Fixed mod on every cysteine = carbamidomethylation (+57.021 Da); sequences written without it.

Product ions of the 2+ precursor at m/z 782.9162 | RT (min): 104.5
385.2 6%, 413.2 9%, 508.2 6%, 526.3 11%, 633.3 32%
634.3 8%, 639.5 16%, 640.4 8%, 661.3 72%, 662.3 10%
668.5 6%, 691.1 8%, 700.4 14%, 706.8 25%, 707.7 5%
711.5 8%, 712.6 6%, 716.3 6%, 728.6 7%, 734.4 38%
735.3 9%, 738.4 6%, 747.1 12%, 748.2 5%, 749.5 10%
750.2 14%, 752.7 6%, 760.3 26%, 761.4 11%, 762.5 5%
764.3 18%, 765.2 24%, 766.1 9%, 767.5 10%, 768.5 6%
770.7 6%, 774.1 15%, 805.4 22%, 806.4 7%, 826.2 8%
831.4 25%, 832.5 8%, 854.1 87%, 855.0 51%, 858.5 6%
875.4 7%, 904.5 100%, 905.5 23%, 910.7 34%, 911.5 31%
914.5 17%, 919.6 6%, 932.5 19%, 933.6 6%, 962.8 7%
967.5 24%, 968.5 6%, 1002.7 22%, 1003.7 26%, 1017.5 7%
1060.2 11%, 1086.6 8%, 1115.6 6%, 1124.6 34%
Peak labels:
633.3 → y6+
734.4 → y7+
805.4 → y8+
904.5 → y9+
1017.5 → y10+
385.2 → b4+
661.3 → b6+
760.3 → b7+
831.4 → b8+
932.5 → b9+
1086.6 → b11+
716.3 → y7-H2O+
914.5 → b9-H2O+
774.1 → parent-H2O++
634.3 → y6+ M+1
662.3 → b6+ M+1
735.3 → y7+ M+1
761.4 → b7+ M+1
806.4 → y8+ M+1
832.5 → b8+ M+1
905.5 → y9+ M+1
933.6 → b9+ M+1
Leading candidate: VDAVYIVATPGEIAF (0.99)
Mods: none
Molecular formula: C74H113N15O22
Precursor mass error: -0.4 ppm
Cleavages seen: 7 of 14
Organism: Escherichia coli
Observed mass: 1563.818 Da
Order not fixed by the main ion series: V1-V4, P10-G11, E12-F15

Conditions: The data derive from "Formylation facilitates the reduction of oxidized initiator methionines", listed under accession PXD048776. Sample from Escherichia coli. Sample conditions: method: C18 nanoLC, Orbitrap Fusion Lumos, positive mode, DDA CID. Proteins were subjected to digestion with trypsin. The fragmentation method was CID. Fragments were measured at unit resolution, so match them within 0.5 m/z.